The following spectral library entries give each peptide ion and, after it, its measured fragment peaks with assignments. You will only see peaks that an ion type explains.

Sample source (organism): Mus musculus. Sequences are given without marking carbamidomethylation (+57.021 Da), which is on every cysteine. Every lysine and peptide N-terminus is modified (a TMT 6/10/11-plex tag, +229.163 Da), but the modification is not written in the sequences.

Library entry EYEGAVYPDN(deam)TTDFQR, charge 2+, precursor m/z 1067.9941
120.081   23 "F immonium"
136.076   19 "Y immonium"
158.093   13 "y1-NH3+"
175.120   54 "y1+"
185.093   11 "int PD-CO"
203.103   7 "int TT"
213.088   13 "int PD"
217.083   11 "int N(deam)T"
230.171   100 "tag ion"
276.135   11 "int FQ"
286.152   15 "y2-NH3+"
303.178   9 "y2+"
328.115   28 "int PDN(deam)"
331.219   37 "a1+"
359.214   69 "b1+"
429.162   8 "int PDN(deam)T"
433.220   8 "y3-NH3+"
450.247   78 "y3+"
494.282   19 "a2+"
522.277   24 "b2+"
623.326   17 "a3+"
645.237   12 "int PDN(deam)TTD"
651.321   30 "b3+"
708.343   53 "b4+"
751.385   38 "a5+"
767.371   41 "y6+"
779.380   73 "b5+"
850.453   12 "a6+"
878.449   36 "b6+"
882.399   26 "y7+"
1041.512   12 "b7+"
1094.478   13 "y9+"
Confidence in the match: 0.99

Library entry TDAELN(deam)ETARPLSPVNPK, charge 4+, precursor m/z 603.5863
169.134   9 "int PV-CO"
197.129   5 "int PV"
229.119   5 "int LN(deam)"
230.171   72 "tag ion"
237.169   29 "y2++"
245.077   4 "int N(deam)E"
311.172   7 "int PVN"
331.219   4 "b1+"
376.277   62 "y1+"
446.246   22 "b2+"
473.330   100 "y2+"
517.283   15 "b3+"
569.363   3 "y3-H2O+"
570.344   4 "y3-NH3+"
587.373   23 "y3+"
618.331   7 "a4+"
646.326   43 "b4+"
666.338   15 "b10++"
759.410   10 "b5+"
771.407   10 "b12++"
805.917   51 "b13-H2O++"
814.923   43 "b13++"
863.449   4 "b14++"
874.438   23 "b6+"
912.984   5 "b15++"
1003.481   7 "b7+"
1314.639   4 "b10-NH3+"
Confidence in the match: 0.99

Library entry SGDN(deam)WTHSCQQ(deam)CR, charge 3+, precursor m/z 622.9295
110.072   85 "H immonium"
112.087   3 "R-NH3 immonium"
133.044   4 "C(cam) immonium"
158.093   6 "y1-NH3+"
159.092   31 "W immonium"
175.120   16 "y1+"
225.099   7 "int HS"
230.171   39 "tag ion"
239.115   6 "int TH"
248.071   5 "int SC"
317.203   5 "b1+"
318.124   9 "y2-NH3+"
335.151   19 "y2+"
374.225   4 "b2+"
418.140   5 "int CQQ(deam)"
464.193   4 "y3+"
479.686   5 "y7-H2O++"
488.692   4 "y7++"
489.252   27 "b3+"
592.253   8 "y4+"
604.280   100 "b4+"
752.284   19 "y5+"
762.362   11 "a5+"
790.360   21 "b5+"
821.306   4 "y6-H2O+"
822.291   4 "y6-NH3+"
839.316   62 "y6+"
863.412   10 "a6+"
873.398   16 "b6-H2O+"
891.408   16 "b6+"
958.366   3 "y7-H2O+"
959.354   3 "y7-NH3+"
976.376   19 "y7+"
1077.424   7 "y8+"
Confidence in the match: 0.95

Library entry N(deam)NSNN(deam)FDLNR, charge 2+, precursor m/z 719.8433
112.087   10 "R-NH3 immonium"
120.081   44 "F immonium"
158.093   17 "y1-NH3+"
175.120   81 "y1+"
230.171   100 "tag ion"
272.136   22 "y2-NH3+"
289.163   8 "y2+"
345.198   39 "b1+"
385.221   12 "y3-NH3+"
402.247   87 "y3+"
459.241   16 "b2+"
518.279   10 "a3+"
546.275   12 "b3+"
660.317   14 "b4+"
664.344   40 "y5+"
758.318   10 "b5-NH3+"
775.345   71 "b5+"
922.415   8 "b6+"
1020.416   9 "b7-NH3+"
1037.440   56 "b7+"
1077.466   8 "y9-NH3+"
1094.490   20 "y9+"
Confidence in the match: 0.99